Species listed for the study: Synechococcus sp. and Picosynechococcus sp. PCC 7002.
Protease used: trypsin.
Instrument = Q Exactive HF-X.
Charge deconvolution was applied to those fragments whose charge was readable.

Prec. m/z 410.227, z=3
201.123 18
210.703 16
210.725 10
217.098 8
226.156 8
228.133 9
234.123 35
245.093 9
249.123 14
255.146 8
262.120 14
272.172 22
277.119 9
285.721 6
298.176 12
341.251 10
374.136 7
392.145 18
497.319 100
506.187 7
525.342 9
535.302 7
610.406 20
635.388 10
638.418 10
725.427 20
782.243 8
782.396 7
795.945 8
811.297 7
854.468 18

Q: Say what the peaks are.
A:
272.17  y2 +PR
497.32  y4 +PK
610.41  y5 +I
725.43  y6 +D
854.47  y7 +E
228.13  b2 +IN
255.15  y2-NH3
226.16  int(PK)
234.12  int(NF-CO)
249.12  int(FE-CO)
262.12  int(NF)
277.12  int(FE)
374.14  int(FED-H2O)
392.15  int(FED)
506.19  int(NFED)

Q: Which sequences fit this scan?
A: INFEDIPKPR
Match confidence: 0.99

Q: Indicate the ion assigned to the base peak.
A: mz=497.319; ion=y4; description=the last 4 residues (PKPR), charge 1+

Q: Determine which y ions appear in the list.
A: y2, y4, y5, y6 and y7.